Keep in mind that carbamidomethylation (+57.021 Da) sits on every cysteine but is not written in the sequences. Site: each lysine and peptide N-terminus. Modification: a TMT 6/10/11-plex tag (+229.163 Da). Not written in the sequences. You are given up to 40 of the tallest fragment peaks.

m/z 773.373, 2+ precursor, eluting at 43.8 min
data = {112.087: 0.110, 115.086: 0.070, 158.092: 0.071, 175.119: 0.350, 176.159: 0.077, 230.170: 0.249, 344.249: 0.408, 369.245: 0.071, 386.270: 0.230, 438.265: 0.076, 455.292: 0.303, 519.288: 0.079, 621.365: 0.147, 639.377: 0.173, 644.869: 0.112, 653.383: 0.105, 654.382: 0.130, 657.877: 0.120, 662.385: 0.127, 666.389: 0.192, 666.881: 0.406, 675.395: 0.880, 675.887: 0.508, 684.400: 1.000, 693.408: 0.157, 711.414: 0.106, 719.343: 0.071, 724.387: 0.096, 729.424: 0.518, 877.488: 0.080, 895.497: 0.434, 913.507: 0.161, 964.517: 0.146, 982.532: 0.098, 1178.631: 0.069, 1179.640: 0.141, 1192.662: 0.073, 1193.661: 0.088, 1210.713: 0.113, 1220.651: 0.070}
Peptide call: RS(+79.97)PS(+79.97)PLGTSVR
Confidence in the match: 0.95
Could also be: none
Modifications: phosphorylation on S2 and phosphorylation on S4; Chemical formula: C56[13C]4H107N18[15N]O24P2; Cleavages seen: 4 of 10; Protein match: Pleckstrin homology-like domain family B member 2 (PHLDB2, Q86SQ0); Residues: 70-80; Taxon: Homo sapiens; Neutral mass: 1544.731 Da; Order not fixed by the main ion series: S2-S4, P5-L6, G7-V10
Fragment assignments: 112.087: imm R-NH3, 158.092: y1-NH3, 175.119: y1, 230.170: tag ion, 386.270: b1, 455.292: b2-H3PO4, 519.288: y5, 711.414: y7-H2O, 719.343: b4-H3PO4, 724.387: precursor-H3PO4^2+, 729.424: y7, 895.497: y9-H3PO4

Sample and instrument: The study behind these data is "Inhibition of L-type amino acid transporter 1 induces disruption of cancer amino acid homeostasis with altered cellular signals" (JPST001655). Biological source: Homo sapiens. Tryptic phosphopeptides enriched by Fe(III)-IMAC, TMT 10-plex labeled, mixed, high pH C18 fractionated; nano LC-MS/MS on Q Exactive, MS2-based TMT quantitation. Conditions of this sample: material: biliary tract cancer cells; strain: KKU-100; time: 30 min; extract: Fe(III)-IMAC phosphopeptide enrichment. The peptides come from proteins digested with trypsin. Run on Q Exactive.